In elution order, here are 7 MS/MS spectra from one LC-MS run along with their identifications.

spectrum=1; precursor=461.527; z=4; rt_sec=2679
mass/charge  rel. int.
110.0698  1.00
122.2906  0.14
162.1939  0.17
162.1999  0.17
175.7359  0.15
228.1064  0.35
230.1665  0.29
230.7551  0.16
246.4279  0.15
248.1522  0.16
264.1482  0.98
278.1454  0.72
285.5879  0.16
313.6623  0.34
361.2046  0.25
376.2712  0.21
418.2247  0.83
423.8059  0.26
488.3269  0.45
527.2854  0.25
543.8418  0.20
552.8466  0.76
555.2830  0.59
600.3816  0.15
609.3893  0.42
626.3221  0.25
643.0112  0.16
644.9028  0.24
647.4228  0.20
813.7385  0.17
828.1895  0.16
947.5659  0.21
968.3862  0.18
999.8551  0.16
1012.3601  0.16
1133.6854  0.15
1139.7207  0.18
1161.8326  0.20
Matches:
- [TMT6plex]-MGHALEEIK[TMT6plex]K[TMT6plex] [0.99]
Modifications: a TMT 6/10/11-plex tag on the N-terminus, a TMT 6/10/11-plex tag on K9 and a TMT 6/10/11-plex tag on K10
Calculated monoisotopic mass: 1842.1006 Da
Marked peaks:
H immonium 110.0698
whole tag 230.1665
b3++ 278.1454
b4++ 313.6623
b1 361.2046
y1 376.2712
b2 418.2247
y3++ 423.8059
y4++ 488.3269
a3 527.2854
y5-H2O++ 543.8418
y5++ 552.8466
b3 555.2830
y6-H2O++ 600.3816
y6++ 609.3893
b4 626.3221
y7++ 644.9028

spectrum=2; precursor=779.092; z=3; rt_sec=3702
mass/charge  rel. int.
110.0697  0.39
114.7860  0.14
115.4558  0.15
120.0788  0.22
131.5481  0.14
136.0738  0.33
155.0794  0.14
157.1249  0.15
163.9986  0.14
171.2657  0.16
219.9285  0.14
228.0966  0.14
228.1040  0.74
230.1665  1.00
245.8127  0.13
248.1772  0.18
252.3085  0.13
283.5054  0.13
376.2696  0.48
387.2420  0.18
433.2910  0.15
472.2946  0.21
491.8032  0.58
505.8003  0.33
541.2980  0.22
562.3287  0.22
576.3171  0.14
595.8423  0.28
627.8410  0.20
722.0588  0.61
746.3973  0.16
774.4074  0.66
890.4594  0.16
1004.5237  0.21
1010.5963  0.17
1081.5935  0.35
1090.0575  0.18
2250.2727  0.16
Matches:
- [TMT6plex]-K[TMT6plex]YPYPM[Oxidation]PPLPDEGK[TMT6plex] [0.90]
Modifications: a TMT 6/10/11-plex tag on the N-terminus, a TMT 6/10/11-plex tag on K1, oxidation on M6 and a TMT 6/10/11-plex tag on K14
Calculated monoisotopic mass: 2334.2902 Da
Marked peaks:
Y immonium 136.0738
whole tag 230.1665
y1 376.2696
y2 433.2910
b4++ 505.8003
y8++ 541.2980
y3 562.3287
b6++ 627.8410
y5 774.4074
b4 1010.5963
y8 1081.5935

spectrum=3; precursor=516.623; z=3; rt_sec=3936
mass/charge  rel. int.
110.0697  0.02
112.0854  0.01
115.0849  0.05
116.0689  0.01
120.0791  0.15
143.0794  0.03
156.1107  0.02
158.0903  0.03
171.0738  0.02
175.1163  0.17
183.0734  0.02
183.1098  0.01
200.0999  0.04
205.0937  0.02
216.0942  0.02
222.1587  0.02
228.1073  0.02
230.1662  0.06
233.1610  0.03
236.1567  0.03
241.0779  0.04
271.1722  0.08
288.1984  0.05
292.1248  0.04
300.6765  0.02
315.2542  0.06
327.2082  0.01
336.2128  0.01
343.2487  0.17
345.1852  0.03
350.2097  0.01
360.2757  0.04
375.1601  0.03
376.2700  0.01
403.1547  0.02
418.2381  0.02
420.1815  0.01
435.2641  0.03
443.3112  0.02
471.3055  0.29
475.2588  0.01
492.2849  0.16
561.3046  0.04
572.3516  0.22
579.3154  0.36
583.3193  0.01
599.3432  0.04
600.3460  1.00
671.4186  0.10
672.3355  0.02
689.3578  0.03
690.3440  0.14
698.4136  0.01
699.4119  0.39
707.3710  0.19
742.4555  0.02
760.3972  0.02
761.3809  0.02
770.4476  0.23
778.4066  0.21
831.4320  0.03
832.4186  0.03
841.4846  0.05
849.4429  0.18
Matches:
- [TMT6plex]-IQEVAAQSGFIR [0.99]
Modifications: a TMT 6/10/11-plex tag on the N-terminus
Calculated monoisotopic mass: 1546.8670 Da
Marked peaks:
R-NH3 immonium 112.0854
internal AA-CO 115.0849
F immonium 120.0791
internal AA 143.0794
y1-NH3 158.0903
y1 175.1163
internal AQ 200.0999
internal GF 205.0937
internal QS 216.0942
whole tag 230.1662
y2-NH3 271.1722
y2 288.1984
internal SGF 292.1248
a1 315.2542
b1 343.2487
y6-H2O++ 345.1852
y3-NH3 418.2381
internal QSGF 420.1815
y3 435.2641
a2 443.3112
b2 471.3055
y4-NH3 475.2588
y4 492.2849
y5-H2O 561.3046
a3 572.3516
y5 579.3154
b3-NH3 583.3193
b3 600.3460
a4 671.4186
y6-H2O 689.3578
y6-NH3 690.3440
b4 699.4119
y6 707.3710
a5 742.4555
y7-H2O 760.3972
y7-NH3 761.3809
b5 770.4476
y7 778.4066
y8-H2O 831.4320
y8-NH3 832.4186
b6 841.4846
y8 849.4429

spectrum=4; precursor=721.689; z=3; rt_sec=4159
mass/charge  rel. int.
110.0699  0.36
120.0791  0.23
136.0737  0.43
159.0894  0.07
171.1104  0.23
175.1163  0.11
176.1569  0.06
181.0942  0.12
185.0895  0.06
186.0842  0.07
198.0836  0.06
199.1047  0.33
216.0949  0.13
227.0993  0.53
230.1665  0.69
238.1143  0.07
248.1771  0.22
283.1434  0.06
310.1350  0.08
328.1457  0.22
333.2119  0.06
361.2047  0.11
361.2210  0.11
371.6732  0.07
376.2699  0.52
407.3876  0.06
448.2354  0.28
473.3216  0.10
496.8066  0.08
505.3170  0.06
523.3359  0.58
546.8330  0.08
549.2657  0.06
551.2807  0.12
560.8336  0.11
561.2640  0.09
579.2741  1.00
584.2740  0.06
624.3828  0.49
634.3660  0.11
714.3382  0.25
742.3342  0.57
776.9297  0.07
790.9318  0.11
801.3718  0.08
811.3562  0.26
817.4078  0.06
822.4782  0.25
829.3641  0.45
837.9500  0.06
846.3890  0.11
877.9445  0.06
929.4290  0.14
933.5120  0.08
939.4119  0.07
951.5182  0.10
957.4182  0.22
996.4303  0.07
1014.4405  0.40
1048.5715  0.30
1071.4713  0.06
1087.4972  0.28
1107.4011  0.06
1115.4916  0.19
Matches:
- [TMT6plex]-MSMYSQGTPETPTFK[TMT6plex] [0.99]
Modifications: a TMT 6/10/11-plex tag on the N-terminus and a TMT 6/10/11-plex tag on K15
Calculated monoisotopic mass: 2162.0794 Da
Marked peaks:
F immonium 120.0791
Y immonium 136.0737
internal TP-CO 171.1104
internal TP-H2O 181.0942
internal QG 186.0842
internal SQ-H2O 198.0836
internal TP 199.1047
internal SQ 216.0949
internal PE 227.0993
whole tag 230.1665
internal TPE-H2O 310.1350
internal TPE 328.1457
a1 333.2119
b1 361.2047
y4++ 361.2210
y1 376.2699
b2 448.2354
y2 523.3359
a3 551.2807
b3-H2O 561.2640
b3 579.2741
y3 624.3828
a4 714.3382
b4 742.3342
a5 801.3718
b5-H2O 811.3562
y5 822.4782
b5 829.3641
a6 929.4290
y6-H2O 933.5120
b6-H2O 939.4119
y6 951.5182
b6 957.4182
b7-H2O 996.4303
b7 1014.4405
y7 1048.5715
a8 1087.4972
b8 1115.4916

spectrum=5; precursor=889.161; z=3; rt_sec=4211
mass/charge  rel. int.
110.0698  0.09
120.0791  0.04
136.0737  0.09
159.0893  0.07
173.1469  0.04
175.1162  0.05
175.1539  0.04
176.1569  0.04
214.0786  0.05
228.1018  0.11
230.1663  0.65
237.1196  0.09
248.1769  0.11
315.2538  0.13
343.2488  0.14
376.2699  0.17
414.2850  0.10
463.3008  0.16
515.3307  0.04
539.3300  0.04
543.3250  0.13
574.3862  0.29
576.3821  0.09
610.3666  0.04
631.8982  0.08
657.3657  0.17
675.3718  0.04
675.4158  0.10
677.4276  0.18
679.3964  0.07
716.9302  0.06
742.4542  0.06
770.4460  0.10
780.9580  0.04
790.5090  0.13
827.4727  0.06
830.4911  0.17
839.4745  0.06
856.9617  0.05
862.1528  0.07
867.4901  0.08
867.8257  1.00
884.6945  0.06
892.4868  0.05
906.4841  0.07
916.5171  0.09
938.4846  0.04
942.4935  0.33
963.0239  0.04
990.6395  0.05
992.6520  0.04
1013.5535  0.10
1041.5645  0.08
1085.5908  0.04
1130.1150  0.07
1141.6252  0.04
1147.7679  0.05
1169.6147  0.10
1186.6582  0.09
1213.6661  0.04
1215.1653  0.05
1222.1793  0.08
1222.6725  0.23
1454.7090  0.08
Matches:
- [TMT6plex]-IAENLGDVQM[Oxidation]SDK[TMT6plex]ITISK[TMT6plex] [0.99]
Modifications: a TMT 6/10/11-plex tag on the N-terminus, oxidation on M10, a TMT 6/10/11-plex tag on K13 and a TMT 6/10/11-plex tag on K18
Calculated monoisotopic mass: 2664.4977 Da
Marked peaks:
whole tag 230.1663
a1 315.2538
b1 343.2488
y1 376.2699
b2 414.2850
y2 463.3008
a3 515.3307
b3 543.3250
y6++ 574.3862
y3 576.3821
y7++ 631.8982
b4 657.3657
y8++ 675.4158
y4 677.4276
a5 742.4542
b5 770.4460
y5 790.5090
b6 827.4727
p-CH4SO+++ 867.8257
b13++ 938.4846
b7 942.4935
b8 1041.5645
a9 1141.6252
y6 1147.7679
b9 1169.6147
b12-CH4SO 1454.7090

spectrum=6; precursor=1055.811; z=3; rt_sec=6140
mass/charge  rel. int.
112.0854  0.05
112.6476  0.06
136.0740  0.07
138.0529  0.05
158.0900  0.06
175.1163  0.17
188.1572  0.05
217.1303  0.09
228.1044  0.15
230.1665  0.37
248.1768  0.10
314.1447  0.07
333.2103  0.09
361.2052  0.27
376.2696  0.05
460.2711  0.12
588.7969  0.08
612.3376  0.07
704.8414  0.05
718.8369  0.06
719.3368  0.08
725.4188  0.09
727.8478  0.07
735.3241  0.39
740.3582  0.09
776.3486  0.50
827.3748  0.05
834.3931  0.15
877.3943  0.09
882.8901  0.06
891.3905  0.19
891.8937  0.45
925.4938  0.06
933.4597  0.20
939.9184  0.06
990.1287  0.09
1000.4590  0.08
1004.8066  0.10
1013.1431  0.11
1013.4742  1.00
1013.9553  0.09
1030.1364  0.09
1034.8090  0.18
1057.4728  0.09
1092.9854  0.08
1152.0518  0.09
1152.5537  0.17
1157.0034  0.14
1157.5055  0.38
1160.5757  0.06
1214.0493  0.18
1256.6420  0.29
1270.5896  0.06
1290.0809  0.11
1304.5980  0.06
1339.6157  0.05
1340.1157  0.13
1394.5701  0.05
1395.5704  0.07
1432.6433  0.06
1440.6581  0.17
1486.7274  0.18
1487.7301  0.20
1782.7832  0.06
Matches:
- [TMT6plex]-MVC[Carbamidomethyl]DVVSRMEDTEPFSAELLSAM[Oxidation]M[Oxidation]R [0.99]
Modifications: a TMT 6/10/11-plex tag on the N-terminus, carbamidomethylation on C3, oxidation on M23 and oxidation on M24
Calculated monoisotopic mass: 3164.4523 Da
Marked peaks:
R-NH3 immonium 112.0854
y1-NH3 158.0900
y1 175.1163
whole tag 230.1665
a1 333.2103
b1 361.2052
b2 460.2711
b8++ 588.7969
b10++ 718.8369
b10++ M+1 719.3368
b4 735.3241
b11++ 776.3486
b5 834.3931
b13++ 891.3905
b6 933.4597
b14++ 939.9184
b18++ 1157.0034
y20-H2O++ 1157.5055
b21-H2O++ 1304.5980
b22-H2O++ 1340.1157

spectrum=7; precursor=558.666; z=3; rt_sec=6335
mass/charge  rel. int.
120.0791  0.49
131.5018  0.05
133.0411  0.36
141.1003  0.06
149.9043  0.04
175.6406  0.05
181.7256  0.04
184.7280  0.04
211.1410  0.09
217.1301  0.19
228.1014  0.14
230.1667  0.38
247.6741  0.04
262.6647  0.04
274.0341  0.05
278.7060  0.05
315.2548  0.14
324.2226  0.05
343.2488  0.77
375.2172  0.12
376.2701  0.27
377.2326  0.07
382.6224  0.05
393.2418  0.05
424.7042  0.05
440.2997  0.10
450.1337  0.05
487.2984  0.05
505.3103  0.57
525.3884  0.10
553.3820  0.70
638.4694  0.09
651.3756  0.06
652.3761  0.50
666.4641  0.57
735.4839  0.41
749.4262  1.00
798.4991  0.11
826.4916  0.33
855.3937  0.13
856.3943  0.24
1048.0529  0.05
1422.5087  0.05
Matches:
- [TMT6plex]-IPLLC[Carbamidomethyl]VPFEK[TMT6plex] [0.99]
Modifications: a TMT 6/10/11-plex tag on the N-terminus, carbamidomethylation on C5 and a TMT 6/10/11-plex tag on K10
Calculated monoisotopic mass: 1672.9992 Da
Marked peaks:
F immonium 120.0791
C(cam) immonium 133.0411
internal PL 211.1410
whole tag 230.1667
a1 315.2548
internal PLL 324.2226
b1 343.2488
y4++ 375.2172
y1 376.2701
b2 440.2997
y2-H2O 487.2984
y2 505.3103
a3 525.3884
b3 553.3820
a4 638.4694
y3 652.3761
b4 666.4641
y4 749.4262
a5 798.4991
b5 826.4916

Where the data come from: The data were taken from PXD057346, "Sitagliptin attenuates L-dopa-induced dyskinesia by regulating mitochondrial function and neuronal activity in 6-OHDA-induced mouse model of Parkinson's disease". Source species: Mus musculus. Striatal proteins digested on S-Trap with trypsin/LysC, TMT 11-plex labelled, pooled, high-pH reversed-phase fractionated into 24 fractions; nanoLC on C18 with Orbitrap Exploris 240 plus FAIMS Pro (CV -45/-60), HCD MS/MS. Conditions of this sample: run type: fraction series; material: striatum; mixed conditions: vehicle + L-dopa and sitagliptin + L-dopa; fraction: fraction 09. Peptides were produced with trypsin as the protease. MS2 spectra: HCD, acquired on Orbitrap Exploris 240.